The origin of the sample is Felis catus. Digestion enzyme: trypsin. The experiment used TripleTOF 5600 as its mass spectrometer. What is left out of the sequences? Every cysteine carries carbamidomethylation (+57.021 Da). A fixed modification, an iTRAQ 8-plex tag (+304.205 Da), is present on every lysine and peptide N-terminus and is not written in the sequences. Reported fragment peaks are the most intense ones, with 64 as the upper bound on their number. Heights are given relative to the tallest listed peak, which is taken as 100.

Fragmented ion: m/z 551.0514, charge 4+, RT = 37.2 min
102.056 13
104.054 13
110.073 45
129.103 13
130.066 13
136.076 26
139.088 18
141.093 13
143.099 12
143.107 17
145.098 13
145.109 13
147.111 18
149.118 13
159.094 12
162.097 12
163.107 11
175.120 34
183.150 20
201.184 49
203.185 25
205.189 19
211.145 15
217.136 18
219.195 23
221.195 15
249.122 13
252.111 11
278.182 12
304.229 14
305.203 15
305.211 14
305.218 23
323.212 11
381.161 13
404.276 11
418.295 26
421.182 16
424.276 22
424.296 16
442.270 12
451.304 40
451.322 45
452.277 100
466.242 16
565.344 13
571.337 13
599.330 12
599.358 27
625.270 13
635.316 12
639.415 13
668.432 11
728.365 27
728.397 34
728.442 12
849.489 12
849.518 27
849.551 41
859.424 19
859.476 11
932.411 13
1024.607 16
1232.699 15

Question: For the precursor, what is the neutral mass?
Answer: Result 2200.176 Da; calc: (m/z − 1.00728) × 4.

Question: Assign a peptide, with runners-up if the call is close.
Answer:
- FFEMIENHPLSTK 99%

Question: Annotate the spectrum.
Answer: 102.056 -> immonium E; 104.054 -> immonium M; 110.073 -> immonium H; 424.296 -> a1+; 451.322 -> y1+; 452.277 -> b1+; 599.358 -> b2+; 639.415 -> y3+; 728.397 -> b3+; 849.551 -> y5+; 859.424 -> b4+

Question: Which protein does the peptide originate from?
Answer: Ubiquitin conjugation factor E4 (UBE4B, A0ABI8A9F8), residues 1009 to 1021.

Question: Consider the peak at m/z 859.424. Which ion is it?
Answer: The peak at m/z 859.424 is b4+: the first 4 residues (FFEM), charge 1+.